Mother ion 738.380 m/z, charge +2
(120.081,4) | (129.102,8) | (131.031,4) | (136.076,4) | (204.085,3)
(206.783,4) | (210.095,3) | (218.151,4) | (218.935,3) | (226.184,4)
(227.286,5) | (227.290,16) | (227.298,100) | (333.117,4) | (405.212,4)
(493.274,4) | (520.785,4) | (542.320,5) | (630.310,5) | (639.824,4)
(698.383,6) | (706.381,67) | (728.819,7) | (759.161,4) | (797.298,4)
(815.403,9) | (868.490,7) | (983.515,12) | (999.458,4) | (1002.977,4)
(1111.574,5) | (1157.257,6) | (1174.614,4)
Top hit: DVDRIVGLDQM(+15.99)AK
Chance of being right: 90%
Modified residues: oxidation on M11 | Elemental formula: C61H106N18O22S | Cleavages seen: 5 of 12 | Taxon: Homo sapiens | Observed mass: 1474.745 Da | Order not fixed by the main ion series: D1-V6, G7-L8, A12-K13
Ion assignments: 218.151 is y2, 698.383 is b6, 868.490 is b8, 983.515 is b9, 1111.574 is b10, 129.102 is y1-H2O, 706.381 is prec-CH4SO^2+

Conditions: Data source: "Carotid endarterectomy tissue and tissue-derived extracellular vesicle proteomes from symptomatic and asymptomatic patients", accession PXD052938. In terms of species, the sample is from Homo sapiens. Digestion protease: trypsin. How were the spectra acquired? On Orbitrap Exploris 480, using HCD.